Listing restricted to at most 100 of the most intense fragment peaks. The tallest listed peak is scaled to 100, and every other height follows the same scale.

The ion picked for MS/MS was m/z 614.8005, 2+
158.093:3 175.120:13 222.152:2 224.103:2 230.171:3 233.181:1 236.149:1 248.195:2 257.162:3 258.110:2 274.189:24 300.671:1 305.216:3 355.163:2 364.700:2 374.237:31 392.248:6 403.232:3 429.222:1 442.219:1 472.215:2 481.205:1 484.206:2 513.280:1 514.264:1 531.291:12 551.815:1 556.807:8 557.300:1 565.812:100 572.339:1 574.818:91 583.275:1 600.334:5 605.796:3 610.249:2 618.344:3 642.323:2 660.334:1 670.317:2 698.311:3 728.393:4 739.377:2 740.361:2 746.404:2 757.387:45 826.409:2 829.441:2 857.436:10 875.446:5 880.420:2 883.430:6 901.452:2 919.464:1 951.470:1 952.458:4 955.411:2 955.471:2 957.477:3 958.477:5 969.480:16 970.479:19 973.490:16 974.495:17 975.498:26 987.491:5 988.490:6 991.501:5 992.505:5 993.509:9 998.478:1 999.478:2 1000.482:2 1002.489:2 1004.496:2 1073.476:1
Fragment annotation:
- 175.120: y1
- 274.189: y2
- 403.232: y3
- 531.291: y4
- 660.334: y5
- 757.387: y6
- 472.215: b1
- 698.311: b3
- 955.411: b5
- 158.093: y1-NH3
- 257.162: y2-NH3
- 513.280: y4-H2O
- 514.264: y4-NH3
- 642.323: y5-H2O
- 739.377: y6-H2O
- 740.361: y6-NH3
- 600.334: b3-H3PO4
- 728.393: b4-H3PO4
- 857.436: b5-H3PO4
- 670.317: a3
- 565.812: precursor-H3PO4(2+)
- 605.796: precursor-H2O(2+)
- 258.110: internal EQ
- 355.163: internal PEQ
- 484.206: internal PEQE
- 583.275: internal PEQEV
- 305.216: cleaved tag
Hits:
- [TMTpro]-S[Phospho]PEQEVR (99%)
Mods: a TMTpro tag on the N-terminus and phosphorylation on S1 | Monoisotopic mass: 1227.5821 Da | Mass error: +3.5 ppm | Cleavages seen: 6 of 6 | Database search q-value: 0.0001 | Source protein: Microtubule-associated protein 1A (Map1a, Q9QYR6) | Protein's organism: Mus musculus | Neutral mass: 1227.586 Da

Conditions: The sample was sourced from Mus musculus. Sample conditions: strain: C57BL/6J; material: substantia nigra; extract: phosphopeptide enrichment (Fe-NTA); method: TMTpro multiplex, Orbitrap LC-MS/MS; mixed conditions: alpha-synuclein monomer or preformed fibril injection, normoxia (21% oxygen) or hypoxia (11% oxygen). Digest: trypsin. Note that fragmentation was by HCD.